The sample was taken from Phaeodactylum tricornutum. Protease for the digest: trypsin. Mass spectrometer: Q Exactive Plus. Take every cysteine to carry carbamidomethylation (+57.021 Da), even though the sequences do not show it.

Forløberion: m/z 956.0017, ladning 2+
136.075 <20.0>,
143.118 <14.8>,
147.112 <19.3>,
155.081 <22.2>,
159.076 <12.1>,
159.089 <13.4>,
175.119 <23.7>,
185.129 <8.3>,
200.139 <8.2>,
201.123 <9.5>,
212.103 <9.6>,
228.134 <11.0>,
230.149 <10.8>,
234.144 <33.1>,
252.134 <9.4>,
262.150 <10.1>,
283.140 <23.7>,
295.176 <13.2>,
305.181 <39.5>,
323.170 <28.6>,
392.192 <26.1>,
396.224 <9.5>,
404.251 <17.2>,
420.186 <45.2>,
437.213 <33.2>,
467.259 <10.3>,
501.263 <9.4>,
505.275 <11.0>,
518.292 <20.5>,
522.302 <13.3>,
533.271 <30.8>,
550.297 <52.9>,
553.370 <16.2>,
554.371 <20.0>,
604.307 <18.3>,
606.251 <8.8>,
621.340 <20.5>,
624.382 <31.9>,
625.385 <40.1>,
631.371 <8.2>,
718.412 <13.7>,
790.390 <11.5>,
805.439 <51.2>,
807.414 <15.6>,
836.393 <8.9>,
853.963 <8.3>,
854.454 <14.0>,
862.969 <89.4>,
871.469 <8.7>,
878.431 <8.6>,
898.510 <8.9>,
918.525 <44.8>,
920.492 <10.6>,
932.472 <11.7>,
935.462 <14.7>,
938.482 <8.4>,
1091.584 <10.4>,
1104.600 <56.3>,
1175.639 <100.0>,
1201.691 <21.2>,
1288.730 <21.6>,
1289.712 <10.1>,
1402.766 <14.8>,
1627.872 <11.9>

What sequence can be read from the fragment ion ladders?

Precursor m/z 956.0017, charge 2+, neutral mass 1909.989 Da.

y ions read from the C-terminal end; the starting point is water plus a proton (19.018):
y1 147.112: +128.094 = K
y2 234.144: +87.032 = S
y3 305.181: +71.037 = A
y4 404.251: +99.070 = V
y5 518.292: +114.041 = N
y6 631.371: +113.079 = L/I
y7 718.412: +87.041 = S
y8 805.439: +87.027 = S
y9 918.525: +113.086 = L/I
y10 1104.600: +186.075 = W
y11 1175.639: +71.039 = A
y12 1288.730: +113.091 = L/I
y13 1402.766: +114.036 = N
y ion 1627.872: +225.106 = tentatively P + Q, order unknown
From the last y ion to the whole peptide (MH+): 283.12 = tentatively P + W, order unknown

Reading, N- to C-terminus: (283.12 Da)(225.106 Da)NLAWLSSLNVASK (unresolved stretches are given as masses). Each L may be isoleucine.

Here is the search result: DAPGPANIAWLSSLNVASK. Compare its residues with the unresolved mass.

283.12 = DAP (calculated 283.117)
225.106 = GPA (calculated 225.111)
Its calculated mass is 1909.990 Da, and the precursor gives 1909.989.

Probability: 99%
Fragment matches: y11 1175.639; y17++ 862.969; y10 1104.600; int. PGPANI 550.297; y8 805.439; b5-H2O 420.186; y9 918.525; y3 305.181; int. PGPAN 437.213; y2 234.144; int. APGP 323.170; int. PAN 283.140; int. PG 155.081; y12 1288.730; y5 518.292; y1 147.112; y4 404.251; y13 1402.766; y17-NH3++ 854.454; y7 718.412; Imm-W 159.089; a2 159.076; y16 1627.872; int. NI 228.134; int. PANIA 467.259; int. LS 201.123; int. PANI 396.224; int. PGP 252.134; y5-NH3 501.263; b7-NH3 606.251; y17-H2O++ 853.963; int. IA 185.129; y6 631.371; int. NI-CO 200.139